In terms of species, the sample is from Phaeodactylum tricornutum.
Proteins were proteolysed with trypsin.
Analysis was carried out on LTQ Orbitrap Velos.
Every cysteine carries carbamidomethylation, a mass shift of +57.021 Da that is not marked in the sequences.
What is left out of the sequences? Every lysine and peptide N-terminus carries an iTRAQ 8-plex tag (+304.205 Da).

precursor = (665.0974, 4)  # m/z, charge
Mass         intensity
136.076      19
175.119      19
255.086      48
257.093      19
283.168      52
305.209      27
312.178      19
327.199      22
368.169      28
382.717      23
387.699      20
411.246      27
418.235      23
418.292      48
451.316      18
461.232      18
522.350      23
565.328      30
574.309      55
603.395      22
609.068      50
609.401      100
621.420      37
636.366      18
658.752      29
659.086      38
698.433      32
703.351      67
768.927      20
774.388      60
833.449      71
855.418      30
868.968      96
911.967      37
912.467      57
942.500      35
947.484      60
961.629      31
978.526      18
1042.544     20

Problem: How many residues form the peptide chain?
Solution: Residue count: 20.

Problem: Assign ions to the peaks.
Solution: y1 +R 175.119; y2 +H 312.178; y3 +V 411.246; y4 +Y 574.309; y5 +E 703.351; y6 +A 774.388; y6^2 387.699; y7^2 +F 461.232; y14^2 855.418; y15^2 +L 911.967; y16^2 +A 947.484; b1 +I 418.292; b2 +M[+15.9949] 565.328; b3 +A 636.366; b11^2 768.927; b12^2 +E 833.449; b13^2 +A 868.968; b14^2 +F 942.500; b16^2 +AE 1042.544; immonium Y 136.076; y15^2 13C 912.467

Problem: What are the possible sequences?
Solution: {"IM[+15.9949]AQALADRFVEAFAEYVHR": "99%"}

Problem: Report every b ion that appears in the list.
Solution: b1, b2, b3, b11, b12, b13, b14 and b16.

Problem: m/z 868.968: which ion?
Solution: The peak at m/z 868.968 belongs to b13^2, i.e. the first 13 residues (IMAQALADRFVEA), charge 2+.

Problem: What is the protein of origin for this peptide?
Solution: Methionine synthase (PTTT1_LOCUS31673, A0A8J9X531), residues 474 to 493.

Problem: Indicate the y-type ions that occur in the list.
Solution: y1, y2, y3, y4, y5, y6, y7, y14, y15 and y16.